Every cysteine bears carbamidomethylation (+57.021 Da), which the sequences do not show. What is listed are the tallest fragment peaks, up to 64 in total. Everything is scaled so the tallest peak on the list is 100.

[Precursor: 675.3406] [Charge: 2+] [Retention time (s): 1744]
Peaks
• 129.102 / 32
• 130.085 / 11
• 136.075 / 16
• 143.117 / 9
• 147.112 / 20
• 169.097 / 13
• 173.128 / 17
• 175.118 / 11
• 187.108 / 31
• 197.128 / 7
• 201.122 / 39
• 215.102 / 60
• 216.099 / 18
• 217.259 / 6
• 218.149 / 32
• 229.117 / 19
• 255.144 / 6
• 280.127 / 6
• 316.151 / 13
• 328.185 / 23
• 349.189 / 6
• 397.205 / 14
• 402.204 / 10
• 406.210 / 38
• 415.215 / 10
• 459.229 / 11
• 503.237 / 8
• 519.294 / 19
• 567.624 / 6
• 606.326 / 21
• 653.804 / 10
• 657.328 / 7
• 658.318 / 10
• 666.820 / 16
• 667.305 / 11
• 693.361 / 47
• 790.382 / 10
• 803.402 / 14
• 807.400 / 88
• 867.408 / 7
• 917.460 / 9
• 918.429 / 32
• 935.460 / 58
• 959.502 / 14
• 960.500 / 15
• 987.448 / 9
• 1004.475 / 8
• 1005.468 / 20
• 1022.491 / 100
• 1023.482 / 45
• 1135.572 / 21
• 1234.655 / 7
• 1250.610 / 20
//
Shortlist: {"VDLSQNSSLGMAK": "99%"}
Molecular formula: C55H96N16O21S
Precursor mass error: +0.7 ppm
Explained intensity: 76%
Bonds covered: 12 of 12
Neutral mass: 1348.667 Da
Residues whose order the peaks leave open: none
Peak assignments: 1022.491: y10, 807.400: y8, 215.102: b2, 935.460: y9, 693.361: y7, 201.122: y2-NH3, 406.210: y4, 918.429: y9-NH3, 129.102: y1-H2O, 218.149: y2, 187.108: a2, 328.185: b3, 1135.572: y11, 606.326: y6, 1250.610: y12, 1005.468: y10-NH3, 147.112: y1, 229.117: int DL, 519.294: y5, 216.099: int SQ, 666.820: prec-NH3(2+), 397.205: b4-H2O, 316.151: int DLS, 459.229: y9-H2O(2+), 130.085: y1-NH3, 415.215: b4, 790.382: y8-NH3, 1004.475: y10-H2O, 503.237: y10-NH3(2+), 349.189: y3

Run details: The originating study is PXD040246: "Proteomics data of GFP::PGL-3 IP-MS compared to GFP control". Sample from Caenorhabditis elegans. Immunoprecipitation-mass spectrometry was used to identify protein components of PGL granules in heat-stressed Caenorhabditis elegans embryos. GFP::PGL-3 was pulled down with GFP-Trap beads from extracts of embryos grown at 26 °C and compared with a GFP-only control pull-down. The sample: material: embryos; treatment: heat stress (26 °C); extract: GFP-Trap immunoprecipitation. The protease here was trypsin. For these measurements the instrument was Orbitrap Exploris 480 and fragmentation was done by HCD.